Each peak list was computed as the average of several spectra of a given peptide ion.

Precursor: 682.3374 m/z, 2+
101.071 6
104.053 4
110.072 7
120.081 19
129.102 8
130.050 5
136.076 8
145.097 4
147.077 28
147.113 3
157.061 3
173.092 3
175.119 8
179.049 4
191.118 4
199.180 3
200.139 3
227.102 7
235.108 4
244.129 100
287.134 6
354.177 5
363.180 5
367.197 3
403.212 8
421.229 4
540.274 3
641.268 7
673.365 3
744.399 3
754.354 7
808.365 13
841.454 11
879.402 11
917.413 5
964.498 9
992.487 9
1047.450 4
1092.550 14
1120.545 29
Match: RYEMLDAIQPQ
Conf.: firm
PTMs: none; Source protein: Uncharacterized protein YbjX (ybjX, P75829); Order not shown by the fragments: R1-D6
Labelled peaks:
imm Q	101.071
imm M	104.053
y1-NH3	130.050
imm Y	136.076
y1	147.077
y2-NH3	227.102
y2	244.129
y3-H2O	354.177
b6	808.365
b7	879.402
a8	964.498
b8	992.487
a9	1092.550
b9	1120.545

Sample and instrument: Material from Escherichia coli was analysed. The fragments were produced by HCD.